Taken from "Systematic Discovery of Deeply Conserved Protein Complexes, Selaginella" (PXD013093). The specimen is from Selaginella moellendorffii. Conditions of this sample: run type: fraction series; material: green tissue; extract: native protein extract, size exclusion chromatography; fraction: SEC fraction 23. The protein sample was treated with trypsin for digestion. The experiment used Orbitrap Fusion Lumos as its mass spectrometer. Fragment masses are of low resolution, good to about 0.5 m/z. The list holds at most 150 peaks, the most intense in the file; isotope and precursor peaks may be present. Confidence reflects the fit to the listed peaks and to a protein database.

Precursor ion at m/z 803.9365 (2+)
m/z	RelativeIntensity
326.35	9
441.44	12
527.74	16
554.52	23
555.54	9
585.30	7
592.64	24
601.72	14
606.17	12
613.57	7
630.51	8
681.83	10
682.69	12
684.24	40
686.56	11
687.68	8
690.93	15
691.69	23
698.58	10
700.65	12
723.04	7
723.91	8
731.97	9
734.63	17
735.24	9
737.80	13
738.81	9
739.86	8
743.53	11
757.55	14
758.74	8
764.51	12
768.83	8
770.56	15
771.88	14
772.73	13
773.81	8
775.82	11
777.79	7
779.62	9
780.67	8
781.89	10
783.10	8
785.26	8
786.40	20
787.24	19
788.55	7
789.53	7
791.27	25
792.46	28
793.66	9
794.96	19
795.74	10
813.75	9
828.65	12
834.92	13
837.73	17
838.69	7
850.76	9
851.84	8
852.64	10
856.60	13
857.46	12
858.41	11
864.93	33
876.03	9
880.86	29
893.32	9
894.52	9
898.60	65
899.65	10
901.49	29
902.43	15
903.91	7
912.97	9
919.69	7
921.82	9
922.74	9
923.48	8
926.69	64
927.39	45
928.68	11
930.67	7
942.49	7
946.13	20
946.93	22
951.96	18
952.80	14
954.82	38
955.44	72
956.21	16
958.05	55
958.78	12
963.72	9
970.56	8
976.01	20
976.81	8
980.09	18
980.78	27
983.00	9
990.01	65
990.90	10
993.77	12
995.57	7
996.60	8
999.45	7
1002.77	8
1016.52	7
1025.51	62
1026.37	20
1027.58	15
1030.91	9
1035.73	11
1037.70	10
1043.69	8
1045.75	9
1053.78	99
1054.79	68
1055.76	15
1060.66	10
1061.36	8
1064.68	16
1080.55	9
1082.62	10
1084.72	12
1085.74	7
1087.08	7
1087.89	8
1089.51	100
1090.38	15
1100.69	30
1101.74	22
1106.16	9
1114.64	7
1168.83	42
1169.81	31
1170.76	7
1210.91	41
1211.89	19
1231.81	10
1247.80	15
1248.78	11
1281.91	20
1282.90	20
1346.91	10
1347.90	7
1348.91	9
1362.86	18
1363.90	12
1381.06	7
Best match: ILVLDPQAANYFSR (90%)
Modifications: none; Molecular formula: C74H115N19O21; Calculated monoisotopic mass: 1605.8515 Da; Precursor mass error: +4.3 ppm; Explained intensity: 16%; Backbone bonds with an ion: 7 of 13; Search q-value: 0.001; From protein: Phospholipase A-2-activating protein (SELMODRAFT_175818, D8S0B2)
Peak labels:
- y9, 1053.78
- y9 iso1, 1054.79
- y10, 1168.83
- y10 iso1, 1169.81
- b5, 554.52
- y11, 1281.91
- y11 iso1, 1282.90
- y6, 757.55
- y7, 828.65
- b10 or y9-H2O, 1035.73
- y5, 686.56
- b8, 850.76
- b7, 779.62
- b3, 326.35
- b5 iso1, 555.54
- b9, 921.82
- y6 iso1, 758.74
- b9-H2O, 903.91
- y12, 1381.06